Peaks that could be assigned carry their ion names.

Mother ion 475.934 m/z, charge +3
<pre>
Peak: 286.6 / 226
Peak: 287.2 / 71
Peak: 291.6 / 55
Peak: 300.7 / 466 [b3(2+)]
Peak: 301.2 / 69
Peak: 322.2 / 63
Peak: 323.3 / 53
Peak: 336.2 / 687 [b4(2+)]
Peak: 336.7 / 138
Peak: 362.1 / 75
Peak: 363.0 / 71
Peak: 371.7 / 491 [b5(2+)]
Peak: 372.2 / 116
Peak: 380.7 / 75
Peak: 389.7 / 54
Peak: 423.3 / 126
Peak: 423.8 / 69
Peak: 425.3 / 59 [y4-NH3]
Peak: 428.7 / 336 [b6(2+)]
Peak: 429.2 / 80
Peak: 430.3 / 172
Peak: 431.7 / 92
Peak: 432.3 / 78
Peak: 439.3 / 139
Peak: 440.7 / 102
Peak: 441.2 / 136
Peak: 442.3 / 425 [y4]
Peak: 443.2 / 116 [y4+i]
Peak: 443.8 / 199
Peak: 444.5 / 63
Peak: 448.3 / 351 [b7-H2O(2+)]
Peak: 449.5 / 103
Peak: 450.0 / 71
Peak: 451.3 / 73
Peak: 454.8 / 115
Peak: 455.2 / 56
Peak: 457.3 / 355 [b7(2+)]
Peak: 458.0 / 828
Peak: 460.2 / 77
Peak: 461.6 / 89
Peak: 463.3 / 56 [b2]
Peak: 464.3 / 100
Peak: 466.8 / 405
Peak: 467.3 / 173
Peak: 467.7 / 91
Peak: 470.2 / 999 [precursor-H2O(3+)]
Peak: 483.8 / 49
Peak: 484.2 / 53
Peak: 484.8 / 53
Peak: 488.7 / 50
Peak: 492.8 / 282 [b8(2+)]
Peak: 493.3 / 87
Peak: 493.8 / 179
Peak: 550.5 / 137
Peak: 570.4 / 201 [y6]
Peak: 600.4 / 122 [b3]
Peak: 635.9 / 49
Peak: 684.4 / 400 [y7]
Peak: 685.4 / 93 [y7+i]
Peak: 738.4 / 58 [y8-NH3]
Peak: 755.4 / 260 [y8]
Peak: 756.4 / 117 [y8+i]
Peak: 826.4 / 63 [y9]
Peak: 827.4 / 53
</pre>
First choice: [TMTpro]-GTHAANGAPIGR, 99%
Modified residues: a TMTpro tag on the N-terminus
Formula: C54[13C]7H101N19[15N]2O18
Calculated monoisotopic mass: 1424.7809 Da
Matched intensity: 53%
Bonds covered: 7 of 11
Protein match: Transcriptional regulator, TetR family (KY5_2252c, A0A291Q654)
Location: 7-18

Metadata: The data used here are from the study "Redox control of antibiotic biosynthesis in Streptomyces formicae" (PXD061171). Derived from Streptomyces formicae. The protease here was trypsin. Spectra were acquired by CID fragmentation; the instrument was Orbitrap Eclipse. Fragment masses are of low resolution, good to about 0.5 m/z.